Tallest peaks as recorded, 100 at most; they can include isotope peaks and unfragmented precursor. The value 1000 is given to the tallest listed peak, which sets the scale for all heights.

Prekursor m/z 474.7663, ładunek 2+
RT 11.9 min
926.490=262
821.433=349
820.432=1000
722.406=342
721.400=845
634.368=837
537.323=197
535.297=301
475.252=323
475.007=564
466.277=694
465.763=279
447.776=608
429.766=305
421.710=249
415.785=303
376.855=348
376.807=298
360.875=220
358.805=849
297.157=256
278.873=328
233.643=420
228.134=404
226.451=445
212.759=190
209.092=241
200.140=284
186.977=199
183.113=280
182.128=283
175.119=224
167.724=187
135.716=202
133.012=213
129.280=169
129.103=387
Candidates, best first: {"QVSPAPPPR": "98%"}
PTMs: none; Mass error: -0.9 ppm; Matched intensity: 33%; Bonds covered: 4 of 8; Observed mass: 947.518 Da
Assigned peaks: y1 at 175.119 | y4 at 466.277 | y4^2 at 233.643 | y6 at 634.368 | y7 at 721.400 | b2 at 228.134 | b3-H2O at 297.157 | a2 at 200.140 | precursor-H2O^2 at 465.763 | y7 iso1 at 722.406

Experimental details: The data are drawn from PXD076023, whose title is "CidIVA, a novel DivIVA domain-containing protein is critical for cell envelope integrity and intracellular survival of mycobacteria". The study examines the function of DivIVA-domain proteins of Mycobacterium smegmatis, here the interaction partners of Msm5083 in lipid biogenesis. Anti-FLAG immunoprecipitates from a strain expressing 3XFLAG-tagged Msm5083 and from a control strain carrying the empty 3XFLAG vector, both grown 12 h, were compared in four biological replicates each. The sample: organism: Mycobacterium smegmatis; material: cell lysate immunoprecipitate; treatment: anti-FLAG pull-down; time: 12 h growth. Protease used: trypsin. Run on orbitrap, fragmented with HCD.